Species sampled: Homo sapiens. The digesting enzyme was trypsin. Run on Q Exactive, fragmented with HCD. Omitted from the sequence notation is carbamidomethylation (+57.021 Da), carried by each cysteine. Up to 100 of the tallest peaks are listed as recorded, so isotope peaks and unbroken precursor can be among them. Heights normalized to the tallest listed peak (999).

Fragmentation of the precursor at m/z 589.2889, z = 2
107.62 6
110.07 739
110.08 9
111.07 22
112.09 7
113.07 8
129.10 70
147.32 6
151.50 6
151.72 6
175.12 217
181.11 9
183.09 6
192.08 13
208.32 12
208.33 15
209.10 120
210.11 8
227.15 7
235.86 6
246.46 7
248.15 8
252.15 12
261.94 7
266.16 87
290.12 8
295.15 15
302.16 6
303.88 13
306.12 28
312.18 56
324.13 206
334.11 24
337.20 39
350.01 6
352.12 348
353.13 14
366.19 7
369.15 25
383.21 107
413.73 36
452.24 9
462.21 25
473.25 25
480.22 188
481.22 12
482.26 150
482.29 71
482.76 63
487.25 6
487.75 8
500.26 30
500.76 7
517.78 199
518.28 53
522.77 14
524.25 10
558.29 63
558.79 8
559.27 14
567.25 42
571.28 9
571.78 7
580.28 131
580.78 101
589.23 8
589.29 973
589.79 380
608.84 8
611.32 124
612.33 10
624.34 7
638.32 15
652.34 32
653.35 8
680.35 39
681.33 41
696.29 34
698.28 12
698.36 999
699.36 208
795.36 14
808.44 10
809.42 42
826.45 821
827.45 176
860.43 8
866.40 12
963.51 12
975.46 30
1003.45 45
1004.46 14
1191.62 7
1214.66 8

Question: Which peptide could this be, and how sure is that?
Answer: (fo)-DAHKSEVAHR
Confidence in the match: probable, 90%

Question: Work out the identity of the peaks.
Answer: 110.07 [imm(H)] | 111.07 [imm(H) isotope] | 112.09 [imm(R-NH3)] | 175.12 [y1] | 181.11 [internal AH-CO] | 209.10 [internal AH] | 210.11 [internal AH isotope] | 266.16 [internal HK] | 295.15 [y2-NH3] | 312.18 [y2] | 324.13 [a3] | 334.11 [b3-H2O] | 337.20 [internal AHK] | 352.12 [b3] | 353.13 [b3 isotope] | 366.19 [y3-NH3] | 383.21 [y3] | 413.73 [y7++] | 462.21 [b4-H2O] | 473.25 [y8-H2O++] | 480.22 [b4] | 481.22 [b4 isotope] | 482.26 [y8++] | 482.29 [y4] | 482.76 [y8++ isotope] | 517.78 [y9++] | 518.28 [y9++ isotope] | 567.25 [b5] | 580.28 [parent-H2O++] | 580.78 [parent-H2O++ isotope] | 589.29 [parent++] | 589.79 [parent++ isotope] | 611.32 [y5] | 612.33 [y5 isotope] | 680.35 [y6-H2O] | 681.33 [y6-NH3] | 696.29 [b6] | 698.36 [y6] | 699.36 [y6 isotope] | 795.36 [b7] | 808.44 [y7-H2O] | 809.42 [y7-NH3] | 826.45 [y7] | 827.45 [y7 isotope] | 866.40 [b8] | 963.51 [y8] | 975.46 [a9] | 1003.45 [b9] | 1004.46 [b9 isotope]

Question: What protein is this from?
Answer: Albumin (ALB, P02768), residues 25 to 34.

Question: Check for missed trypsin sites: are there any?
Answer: The missed-cleavage count is 1, with no cut after K4.

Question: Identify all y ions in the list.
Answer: y1, y2, y3, y4, y5, y6, y7, y8 and y9.